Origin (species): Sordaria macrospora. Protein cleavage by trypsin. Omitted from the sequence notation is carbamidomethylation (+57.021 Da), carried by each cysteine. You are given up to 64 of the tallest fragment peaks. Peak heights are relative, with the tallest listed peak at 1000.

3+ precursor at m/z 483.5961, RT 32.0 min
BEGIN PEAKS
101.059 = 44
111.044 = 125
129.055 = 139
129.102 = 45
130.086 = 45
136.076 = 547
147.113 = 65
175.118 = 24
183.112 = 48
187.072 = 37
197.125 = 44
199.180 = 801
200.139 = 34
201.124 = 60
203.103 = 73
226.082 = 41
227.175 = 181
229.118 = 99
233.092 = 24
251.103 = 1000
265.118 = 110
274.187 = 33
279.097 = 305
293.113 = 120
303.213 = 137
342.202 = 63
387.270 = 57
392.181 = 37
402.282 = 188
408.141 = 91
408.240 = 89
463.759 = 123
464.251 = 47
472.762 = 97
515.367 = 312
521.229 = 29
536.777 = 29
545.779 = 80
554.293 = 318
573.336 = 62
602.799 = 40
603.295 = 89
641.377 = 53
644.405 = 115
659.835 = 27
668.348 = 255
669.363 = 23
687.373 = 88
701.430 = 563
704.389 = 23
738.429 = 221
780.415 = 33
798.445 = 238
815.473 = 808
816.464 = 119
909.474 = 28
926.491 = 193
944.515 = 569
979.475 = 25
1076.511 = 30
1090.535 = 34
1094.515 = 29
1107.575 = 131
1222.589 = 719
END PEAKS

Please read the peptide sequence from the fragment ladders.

The precursor is at m/z 483.5961, its charge is 3+, and its neutral mass is 1447.766 Da.

Stepping through the y ions from the C-terminus, beginning from water plus a proton (19.018):
y1 147.113: +128.095 = K
y2 303.213: +156.100 = R
y3 402.282: +99.069 = V
y4 515.367: +113.085 = L/I
y5 644.405: +129.038 = E
y6 701.430: +57.025 = G
y7 815.473: +114.043 = N
y8 944.515: +129.042 = E
y9 1107.575: +163.060 = Y
Mass difference, last y ion to MH+: 341.20 = residues left unassigned

b ladder from the N-terminus, baseline proton = 1.007:
b2 227.175: +226.168 = tentatively L/I + L/I
b3 342.202: +115.027 = D

Together the steps give {226.168}DYENGELVRK, with each open stretch written as its mass. Read L as L or I.

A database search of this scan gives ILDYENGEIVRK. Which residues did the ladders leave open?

- IL: calculated 226.168, observed 226.168
Total: 1447.767 Da calculated, 1447.766 Da from the precursor.

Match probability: 0.99
Assignments: 129.102 = y1-18 | 130.086 = y1-17 | 136.076 = immonium Y | 147.113 = y1 | 187.072 = internal GE | 199.180 = a2 | 201.124 = internal LD-28 | 227.175 = b2 | 229.118 = internal LD | 251.103 = internal DY-28 | 265.118 = internal YE-28 | 279.097 = internal DY | 293.113 = internal YE | 303.213 = y2 | 342.202 = b3 | 392.181 = internal LDY | 402.282 = y3 | 408.141 = internal DYE | 408.240 = y7^2+ | 463.759 = y8-18^2+ | 464.251 = y8-17^2+ | 472.762 = y8^2+ | 515.367 = y4 | 545.779 = y9-17^2+ | 554.293 = y9^2+ | 602.799 = y10-18^2+ | 603.295 = y10-17^2+ | 644.405 = y5 | 659.835 = y11-17^2+ | 668.348 = y11^2+ | 701.430 = y6 | 798.445 = y7-17 | 815.473 = y7 | 944.515 = y8 | 1107.575 = y9